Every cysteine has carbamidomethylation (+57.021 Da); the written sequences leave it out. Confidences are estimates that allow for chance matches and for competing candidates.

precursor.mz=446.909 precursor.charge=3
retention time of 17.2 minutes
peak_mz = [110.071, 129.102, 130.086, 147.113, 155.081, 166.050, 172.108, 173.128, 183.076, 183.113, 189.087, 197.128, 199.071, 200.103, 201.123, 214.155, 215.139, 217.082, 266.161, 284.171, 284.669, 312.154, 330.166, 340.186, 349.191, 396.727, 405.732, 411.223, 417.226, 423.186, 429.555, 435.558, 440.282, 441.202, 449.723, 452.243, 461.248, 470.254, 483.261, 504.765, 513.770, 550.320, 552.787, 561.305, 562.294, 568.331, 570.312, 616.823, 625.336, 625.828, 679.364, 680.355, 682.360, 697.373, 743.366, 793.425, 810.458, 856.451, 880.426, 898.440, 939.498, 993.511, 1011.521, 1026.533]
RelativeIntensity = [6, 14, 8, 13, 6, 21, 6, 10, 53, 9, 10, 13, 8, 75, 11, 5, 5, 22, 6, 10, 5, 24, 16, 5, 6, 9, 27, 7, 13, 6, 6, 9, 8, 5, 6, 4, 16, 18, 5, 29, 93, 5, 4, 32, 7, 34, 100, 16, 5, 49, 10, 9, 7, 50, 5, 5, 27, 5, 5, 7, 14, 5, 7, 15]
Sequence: AQLSEIEQRHK
Probability correct: 99%
Modifications: none; Bond coverage: 8 of 10; Neutral mass: 1337.705 Da; Residues whose order the peaks leave open: A1-Q2, Q8-R9
Peaks accounted for:
y1 147.113
y2 284.171
y4 568.331
y4++ 284.669
y5 697.373
y5++ 349.191
y6 810.458
y6++ 405.732
y7 939.498
y7++ 470.254
y8 1026.533
y8++ 513.770
y9++ 570.312
b2 200.103
y1-H2O 129.102
y1-NH3 130.086
y2-H2O 266.161
y4-H2O 550.320
y5-H2O 679.364
y5-H2O++ 340.186
y6-NH3 793.425
y6-H2O++ 396.727
y7-H2O++ 461.248
y8-H2O++ 504.765
y9-H2O++ 561.305
y10-H2O++ 625.336
y10-NH3++ 625.828
b2-NH3 183.076
a2 172.108
internal LS-CO 173.128
internal LS-H2O 183.113
internal SE-CO 189.087
internal SE-H2O 199.071
internal LS 201.123
internal SE 217.082
internal LSE-H2O 312.154
internal LSE 330.166
Imm-H 110.071

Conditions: Sample details: run type: standard. The fragmentation method was HCD. These are synthetic peptides, not a digest.